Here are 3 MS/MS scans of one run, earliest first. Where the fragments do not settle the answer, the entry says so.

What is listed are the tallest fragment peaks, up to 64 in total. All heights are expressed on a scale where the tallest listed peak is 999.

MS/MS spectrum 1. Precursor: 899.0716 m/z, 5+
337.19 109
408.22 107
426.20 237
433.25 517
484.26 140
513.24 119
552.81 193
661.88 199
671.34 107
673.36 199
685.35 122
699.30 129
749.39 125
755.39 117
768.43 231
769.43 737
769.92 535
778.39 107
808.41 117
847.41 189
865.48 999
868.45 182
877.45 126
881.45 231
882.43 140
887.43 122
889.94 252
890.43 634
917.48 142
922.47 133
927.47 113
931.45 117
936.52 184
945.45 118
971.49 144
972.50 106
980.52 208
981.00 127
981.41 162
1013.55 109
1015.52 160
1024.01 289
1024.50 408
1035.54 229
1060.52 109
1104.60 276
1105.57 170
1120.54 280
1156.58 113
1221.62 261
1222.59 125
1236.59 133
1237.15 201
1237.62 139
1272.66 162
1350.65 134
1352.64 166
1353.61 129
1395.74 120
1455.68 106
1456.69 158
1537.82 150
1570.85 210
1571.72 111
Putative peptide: no reliable match

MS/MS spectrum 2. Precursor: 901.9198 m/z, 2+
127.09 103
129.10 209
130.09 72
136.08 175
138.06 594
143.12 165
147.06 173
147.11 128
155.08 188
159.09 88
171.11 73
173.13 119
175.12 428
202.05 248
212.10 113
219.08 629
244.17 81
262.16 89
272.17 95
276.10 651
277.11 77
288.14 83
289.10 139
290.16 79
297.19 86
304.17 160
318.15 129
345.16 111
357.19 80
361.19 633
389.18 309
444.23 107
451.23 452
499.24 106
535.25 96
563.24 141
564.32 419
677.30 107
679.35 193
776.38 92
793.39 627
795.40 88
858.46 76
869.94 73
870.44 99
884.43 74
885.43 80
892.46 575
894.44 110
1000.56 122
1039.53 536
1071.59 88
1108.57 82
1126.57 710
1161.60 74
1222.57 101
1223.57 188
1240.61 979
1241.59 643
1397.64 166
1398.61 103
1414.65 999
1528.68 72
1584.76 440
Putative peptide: no reliable match

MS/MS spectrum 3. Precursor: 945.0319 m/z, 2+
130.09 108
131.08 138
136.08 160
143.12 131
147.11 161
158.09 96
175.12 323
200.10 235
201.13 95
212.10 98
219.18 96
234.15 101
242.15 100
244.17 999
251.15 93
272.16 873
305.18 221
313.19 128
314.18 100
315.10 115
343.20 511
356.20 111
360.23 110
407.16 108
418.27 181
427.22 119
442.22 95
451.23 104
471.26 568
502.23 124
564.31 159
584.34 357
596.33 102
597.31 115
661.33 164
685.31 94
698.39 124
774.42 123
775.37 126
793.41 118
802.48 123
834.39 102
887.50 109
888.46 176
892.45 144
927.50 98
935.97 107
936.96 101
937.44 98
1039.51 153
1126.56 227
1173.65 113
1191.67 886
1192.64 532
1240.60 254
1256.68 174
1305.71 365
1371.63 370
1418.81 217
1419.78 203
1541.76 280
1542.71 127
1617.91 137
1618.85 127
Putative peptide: unidentified

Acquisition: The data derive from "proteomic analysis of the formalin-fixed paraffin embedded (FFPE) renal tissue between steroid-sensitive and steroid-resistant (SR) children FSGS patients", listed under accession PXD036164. The specimen is from Homo sapiens. Experimental condition: material: kidney biopsy, formalin-fixed paraffin-embedded; clinical group: focal segmental glomerulosclerosis (children). Proteolysis was carried out with trypsin. Instrument used: Q Exactive HF. Fragmentation used: HCD.